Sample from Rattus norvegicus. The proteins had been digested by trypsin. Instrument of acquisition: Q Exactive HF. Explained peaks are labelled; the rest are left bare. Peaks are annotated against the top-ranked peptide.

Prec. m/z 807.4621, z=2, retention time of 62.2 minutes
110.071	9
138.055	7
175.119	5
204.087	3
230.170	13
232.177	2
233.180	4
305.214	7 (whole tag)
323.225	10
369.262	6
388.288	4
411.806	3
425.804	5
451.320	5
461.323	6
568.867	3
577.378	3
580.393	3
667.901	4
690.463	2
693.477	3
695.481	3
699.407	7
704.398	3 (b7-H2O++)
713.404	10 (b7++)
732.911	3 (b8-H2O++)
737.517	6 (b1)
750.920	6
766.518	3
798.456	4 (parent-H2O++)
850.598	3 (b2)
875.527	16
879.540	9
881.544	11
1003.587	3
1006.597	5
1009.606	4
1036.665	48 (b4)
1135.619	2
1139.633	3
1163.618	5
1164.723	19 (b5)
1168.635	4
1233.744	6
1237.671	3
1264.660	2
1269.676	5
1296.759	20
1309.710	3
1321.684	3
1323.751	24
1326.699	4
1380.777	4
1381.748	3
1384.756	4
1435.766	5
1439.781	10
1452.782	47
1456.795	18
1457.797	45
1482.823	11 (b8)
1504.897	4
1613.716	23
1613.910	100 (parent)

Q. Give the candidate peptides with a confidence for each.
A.
* [TMTpro]-K[TMTpro]LADQC[Carbamidomethyl]TGL: 98%

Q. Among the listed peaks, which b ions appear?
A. b1, b2, b4, b5, b7 and b8.

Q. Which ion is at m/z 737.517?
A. The ion observed at m/z 737.517 is b1. It represents the first residue (K), charge 1+.

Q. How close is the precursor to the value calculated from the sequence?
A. Since the calculated m/z is 807.4625, the error works out to -0.4 ppm.

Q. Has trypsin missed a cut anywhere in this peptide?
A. The peptide has 1, after K1.